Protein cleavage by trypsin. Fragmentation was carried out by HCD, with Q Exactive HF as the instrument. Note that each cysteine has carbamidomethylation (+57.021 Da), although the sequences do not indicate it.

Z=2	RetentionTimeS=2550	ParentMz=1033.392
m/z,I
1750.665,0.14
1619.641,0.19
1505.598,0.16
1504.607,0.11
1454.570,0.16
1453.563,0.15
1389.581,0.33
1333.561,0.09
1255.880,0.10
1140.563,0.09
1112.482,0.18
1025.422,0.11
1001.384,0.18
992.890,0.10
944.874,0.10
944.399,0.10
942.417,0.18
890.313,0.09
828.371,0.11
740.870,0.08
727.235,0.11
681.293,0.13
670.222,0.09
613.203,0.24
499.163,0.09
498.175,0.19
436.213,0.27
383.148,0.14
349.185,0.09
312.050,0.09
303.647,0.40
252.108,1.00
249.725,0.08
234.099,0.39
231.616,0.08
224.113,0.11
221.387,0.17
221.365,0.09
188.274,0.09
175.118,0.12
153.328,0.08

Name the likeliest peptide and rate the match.
GGHMDDGGYSM[+15.9949]NFNMSSSR
Reliability: high, 99%

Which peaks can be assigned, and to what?
175.118,y1
349.185,y3
436.213,y4
681.293,y6
828.371,y7
942.417,y8
1453.563,y13
252.108,b3
383.148,b4
498.175,b5
613.203,b6
670.222,b7
727.235,b8
890.313,b9
1389.581,y13-CH4SO
1504.607,y14-CH4SO
1619.641,y15-CH4SO
1750.665,y16-CH4SO
234.099,b3-H2O
224.113,a3
1001.384,precursor-CH4SO++
1454.570,y13 13C
1505.598,y14-CH4SO 13C

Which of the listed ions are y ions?
y1, y3, y4, y6, y7, y8 and y13.

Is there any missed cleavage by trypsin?
No missed cleavages.

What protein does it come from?
RNA-binding motif protein, X chromosome (RBMX, P38159, Homo sapiens), residues 126 to 144 (not unique: other genes encoding it, 1).